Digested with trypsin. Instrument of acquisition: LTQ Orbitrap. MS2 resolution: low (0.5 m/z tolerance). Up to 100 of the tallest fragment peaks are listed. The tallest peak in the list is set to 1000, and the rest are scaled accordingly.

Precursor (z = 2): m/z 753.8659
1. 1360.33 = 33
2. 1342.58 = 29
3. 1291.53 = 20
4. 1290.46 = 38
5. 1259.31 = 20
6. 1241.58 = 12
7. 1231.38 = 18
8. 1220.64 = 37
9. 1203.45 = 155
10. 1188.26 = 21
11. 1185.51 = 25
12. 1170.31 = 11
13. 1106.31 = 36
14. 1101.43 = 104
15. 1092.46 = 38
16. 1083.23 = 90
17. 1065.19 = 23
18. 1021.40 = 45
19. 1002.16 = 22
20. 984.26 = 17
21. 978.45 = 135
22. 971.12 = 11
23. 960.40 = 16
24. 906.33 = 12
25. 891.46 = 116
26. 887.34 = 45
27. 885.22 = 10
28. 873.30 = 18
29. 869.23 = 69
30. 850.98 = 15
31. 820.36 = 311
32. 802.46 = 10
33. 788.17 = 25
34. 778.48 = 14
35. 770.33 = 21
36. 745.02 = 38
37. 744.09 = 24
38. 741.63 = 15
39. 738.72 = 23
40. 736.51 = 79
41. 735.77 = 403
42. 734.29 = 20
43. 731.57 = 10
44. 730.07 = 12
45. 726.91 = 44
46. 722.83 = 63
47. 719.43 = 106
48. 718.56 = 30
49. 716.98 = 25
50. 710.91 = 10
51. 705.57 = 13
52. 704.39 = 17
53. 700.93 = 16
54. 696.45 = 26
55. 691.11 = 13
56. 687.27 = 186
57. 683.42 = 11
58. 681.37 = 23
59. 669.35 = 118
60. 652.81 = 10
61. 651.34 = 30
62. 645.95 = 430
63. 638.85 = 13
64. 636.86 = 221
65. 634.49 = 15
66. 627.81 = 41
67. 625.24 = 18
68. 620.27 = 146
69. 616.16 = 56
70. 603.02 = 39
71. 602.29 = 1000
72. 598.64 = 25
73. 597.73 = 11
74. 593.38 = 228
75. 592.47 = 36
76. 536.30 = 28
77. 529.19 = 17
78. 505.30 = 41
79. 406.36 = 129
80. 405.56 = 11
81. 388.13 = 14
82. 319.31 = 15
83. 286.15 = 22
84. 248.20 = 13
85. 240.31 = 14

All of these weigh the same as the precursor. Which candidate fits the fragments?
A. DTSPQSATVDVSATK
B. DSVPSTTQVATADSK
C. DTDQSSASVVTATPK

A
A count of matched b and y ions gives 25 for A, 7 for B and 11 for C.

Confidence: 0.99
Fragment annotation: b(3)-H2O 286.15 | y(4) 406.36 | y(5) 505.30 | y(12)-H2O^2 593.38 | y(12)^2 or y(6)-H2O 602.29 | b(6) 616.16 | y(6) 620.27 | y(13)-H2O^2 636.86 | y(13)^2 645.95 | b(7)-H2O 669.35 | b(7) 687.27 | y(14)^2 696.45 | y(7) 719.43 | b(8)-H2O 770.33 | b(8) 788.17 | y(8) 820.36 | b(9) 887.34 | y(9) 891.46 | y(10) 978.45 | b(11) 1101.43 | y(12)-H2O 1185.51 | y(12) 1203.45 | y(13) 1290.46 | y(13) M+1 1291.53 | b(14)-H2O 1342.58